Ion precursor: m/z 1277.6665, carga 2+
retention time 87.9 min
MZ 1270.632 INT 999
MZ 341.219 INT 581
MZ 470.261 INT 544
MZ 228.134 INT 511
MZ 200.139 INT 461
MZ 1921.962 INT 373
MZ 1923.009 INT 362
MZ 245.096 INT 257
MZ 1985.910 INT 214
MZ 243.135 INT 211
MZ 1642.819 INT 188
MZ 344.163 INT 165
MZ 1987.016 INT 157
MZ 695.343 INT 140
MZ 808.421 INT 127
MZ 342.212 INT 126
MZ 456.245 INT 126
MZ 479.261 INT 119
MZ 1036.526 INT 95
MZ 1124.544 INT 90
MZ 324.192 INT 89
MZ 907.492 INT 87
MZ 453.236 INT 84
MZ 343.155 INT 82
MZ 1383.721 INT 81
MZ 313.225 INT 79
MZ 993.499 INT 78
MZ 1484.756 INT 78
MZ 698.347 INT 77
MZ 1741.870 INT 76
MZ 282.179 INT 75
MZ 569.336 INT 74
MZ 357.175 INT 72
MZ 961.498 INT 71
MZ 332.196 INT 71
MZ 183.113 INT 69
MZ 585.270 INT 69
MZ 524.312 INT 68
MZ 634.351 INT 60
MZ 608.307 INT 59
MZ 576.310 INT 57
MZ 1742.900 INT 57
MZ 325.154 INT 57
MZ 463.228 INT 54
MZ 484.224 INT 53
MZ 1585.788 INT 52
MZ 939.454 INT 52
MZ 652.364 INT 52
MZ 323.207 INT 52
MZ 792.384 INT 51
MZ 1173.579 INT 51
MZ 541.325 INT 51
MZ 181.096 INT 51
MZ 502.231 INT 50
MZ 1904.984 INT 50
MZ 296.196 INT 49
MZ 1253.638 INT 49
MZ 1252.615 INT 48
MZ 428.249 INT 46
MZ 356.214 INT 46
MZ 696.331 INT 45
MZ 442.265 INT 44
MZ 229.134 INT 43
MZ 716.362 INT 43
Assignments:
- y4, 332.20
- y5 +F, 479.26
- y6 +E, 608.31
- y7 +S, 695.34
- y8 +L, 808.42
- y9 +V, 907.49
- y10 +E, 1036.53
- y11 +H, 1173.58
- y12 +P, 1270.63
- y13 +I, 1383.72
- y14 +T, 1484.76
- y16 +GT, 1642.82
- y19++ +PM[Oxidation]V, 993.50
- b2 +NL, 228.13
- b3 +I, 341.22
- b4 +E, 470.26
- b5 +V, 569.34
- y12-H2O, 1252.62
- y12-NH3, 1253.64
- b3-H2O, 323.21
- b3-NH3, 324.19
- b4-NH3, 453.24
- a2, 200.14
- a3, 313.23
- a4, 442.27
- internal IE, 243.14
- internal PM[Oxidation], 245.10
- internal VPM[Oxidation], 344.16
- internal PHEV, 463.23
- internal PM[Oxidation]VGT, 502.23
- internal PHEVL, 576.31
Peptide: NLIEVPM[Oxidation]VGTTIPHEVLSEFGGAK
Estimated confidence: firm, 99%
Modifications: oxidation on M7; Chemical formula: C114H184N28O36S; Theoretical neutral mass: 2553.3149 Da; Mass error: +1.4 ppm; Matched intensity: 65%; Backbone bonds with an ion: 16 of 23; Protein: Small ribosomal subunit protein uS5 (rpsE, P66581); Position in protein: 69-92; Stretches of unproven order: N1-L2, P6-V8, G9-T10, G21-K24

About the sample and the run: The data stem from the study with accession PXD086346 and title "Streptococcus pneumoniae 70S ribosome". Source organism: Streptococcus pneumoniae TIGR4. Sample details: strain: TIGR4; material: purified 70S ribosome; extract: in-gel trypsin digest, three gel slices. Proteins were proteolysed with trypsin. Instrument: Q Exactive HF.